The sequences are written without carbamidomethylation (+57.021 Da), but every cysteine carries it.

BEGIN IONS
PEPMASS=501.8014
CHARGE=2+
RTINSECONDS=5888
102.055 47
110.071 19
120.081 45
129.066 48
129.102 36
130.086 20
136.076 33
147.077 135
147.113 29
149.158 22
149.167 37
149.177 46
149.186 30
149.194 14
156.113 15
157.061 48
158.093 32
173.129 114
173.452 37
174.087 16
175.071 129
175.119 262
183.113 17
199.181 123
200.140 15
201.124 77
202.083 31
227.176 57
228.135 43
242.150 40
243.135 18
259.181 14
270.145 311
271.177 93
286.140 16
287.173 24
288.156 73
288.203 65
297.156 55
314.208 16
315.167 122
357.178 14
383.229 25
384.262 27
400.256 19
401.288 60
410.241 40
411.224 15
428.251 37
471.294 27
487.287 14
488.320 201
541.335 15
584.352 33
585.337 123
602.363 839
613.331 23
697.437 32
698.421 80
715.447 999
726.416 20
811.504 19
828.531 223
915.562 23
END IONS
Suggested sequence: SSILNSLLR (near certain)
PTMs: none; Mass error: +1.3 ppm; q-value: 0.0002; Taxon: Fusobacterium nucleatum; Measured neutral mass: 1001.588 Da
Fragment assignments:
175.119 → y1
288.203 → y2
401.288 → y3
488.320 → y4
602.363 → y5
715.447 → y6
828.531 → y7
915.562 → y8
175.071 → b2
288.156 → b3
158.093 → y1-17
271.177 → y2-17
384.262 → y3-17
471.294 → y4-17
584.352 → y5-18
585.337 → y5-17
697.437 → y6-18
698.421 → y6-17
811.504 → y7-17
157.061 → b2-18
270.145 → b3-18
383.229 → b4-18
147.077 → a2
173.129 → internal-SI-28
174.087 → internal-NS-28
183.113 → internal-SI-18
199.181 → internal-IL-28
200.140 → internal-LN-28
201.124 → internal-SI
202.083 → internal-NS
227.176 → internal-IL
228.135 → internal-LN
297.156 → internal-LNS-18
314.208 → internal-SIL
315.167 → internal-LNS
428.251 → internal-SILN

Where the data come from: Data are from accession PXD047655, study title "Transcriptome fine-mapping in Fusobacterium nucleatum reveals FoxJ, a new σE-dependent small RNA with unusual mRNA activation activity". The sample derives from Fusobacterium nucleatum subsp. nucleatum ATCC 23726. The sample: strain: ATCC 23726; material: cells; genome: NZ_CP028109.1. Protease for the digest: trypsin. Instrument and fragmentation method: Orbitrap Fusion, HCD.